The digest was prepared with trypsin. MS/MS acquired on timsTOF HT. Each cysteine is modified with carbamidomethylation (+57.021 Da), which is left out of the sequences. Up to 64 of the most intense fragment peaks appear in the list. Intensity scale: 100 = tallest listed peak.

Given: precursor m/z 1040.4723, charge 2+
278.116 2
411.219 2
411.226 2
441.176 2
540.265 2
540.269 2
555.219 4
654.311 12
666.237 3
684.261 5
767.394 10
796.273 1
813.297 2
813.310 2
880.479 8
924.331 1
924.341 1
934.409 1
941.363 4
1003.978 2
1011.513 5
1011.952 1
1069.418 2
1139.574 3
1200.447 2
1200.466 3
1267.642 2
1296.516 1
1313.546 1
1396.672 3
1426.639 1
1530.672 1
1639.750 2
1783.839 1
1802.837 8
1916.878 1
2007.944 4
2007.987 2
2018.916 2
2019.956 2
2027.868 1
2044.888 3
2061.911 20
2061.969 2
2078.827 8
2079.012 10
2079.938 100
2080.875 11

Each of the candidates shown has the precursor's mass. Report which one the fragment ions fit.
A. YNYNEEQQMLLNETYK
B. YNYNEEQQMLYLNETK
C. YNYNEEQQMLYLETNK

Answer A: YNYNEEQQMLLNETYK.

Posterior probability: 99%
Ions assigned: 278.116 b2 | 411.226 y3 | 441.176 b3 | 540.265 y4 | 555.219 b4 | 654.311 y5 | 684.261 b5 | 767.394 y6 | 796.273 b6-NH3 | 813.310 b6 | 880.479 y7 | 924.341 b7-NH3 | 941.363 b7 | 1011.513 y8 | 1069.418 b8 | 1139.574 y9 | 1200.466 b9 | 1267.642 y10 | 1296.516 b10-NH3 | 1313.546 b10 | 1396.672 y11 | 1426.639 b11 | 1639.750 y13 | 1802.837 y14 | 1916.878 y15 | 2079.938 precursor